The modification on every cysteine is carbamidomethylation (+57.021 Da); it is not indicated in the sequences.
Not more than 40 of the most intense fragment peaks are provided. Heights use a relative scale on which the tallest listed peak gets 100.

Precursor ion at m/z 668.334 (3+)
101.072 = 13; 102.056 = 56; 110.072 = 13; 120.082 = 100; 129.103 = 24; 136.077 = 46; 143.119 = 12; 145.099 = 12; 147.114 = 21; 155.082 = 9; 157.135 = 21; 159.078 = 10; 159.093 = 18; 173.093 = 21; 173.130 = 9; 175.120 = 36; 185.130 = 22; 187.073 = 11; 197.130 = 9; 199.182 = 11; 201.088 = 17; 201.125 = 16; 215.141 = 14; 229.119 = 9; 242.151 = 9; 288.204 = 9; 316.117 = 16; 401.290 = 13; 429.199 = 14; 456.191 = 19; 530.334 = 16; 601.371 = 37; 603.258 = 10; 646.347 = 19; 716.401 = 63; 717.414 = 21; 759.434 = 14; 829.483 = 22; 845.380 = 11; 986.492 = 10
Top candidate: FPGWDIEAEELDAELLR 0.99
Molecular formula: C91H135N21O30
Calculated mass: 2001.9684 Da
Cleavages seen: 8 of 16
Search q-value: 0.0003
Organism: Candida albicans
Order taken from the database: F1-D5, I6-E10
Assigned peaks: immonium E at 102.056, immonium F at 120.082, int(PG) at 155.082, int(DA-28) at 159.078, immonium W at 159.093, int(EA-28) at 173.093, y_1 at 175.120, int(DA) at 187.073, int(EA) at 201.088, int(DI-28) at 201.125, int(DI) at 229.119, y_2 at 288.204, int(DAE) at 316.117, y_3 at 401.290, int(DIEA) at 429.199, int(PGWD) at 456.191, y_4 at 530.334, y_5 at 601.371, b_5 at 603.258, y_6 at 716.401, y_7 at 829.483

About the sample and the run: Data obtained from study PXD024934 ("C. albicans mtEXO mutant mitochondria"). Sample species: Candida albicans. Experimental condition: material: isolated mitochondria; extract: FASP trypsin digest. Proteolysis was carried out with trypsin. For these measurements the instrument was LTQ Orbitrap Elite and fragmentation was done by HCD.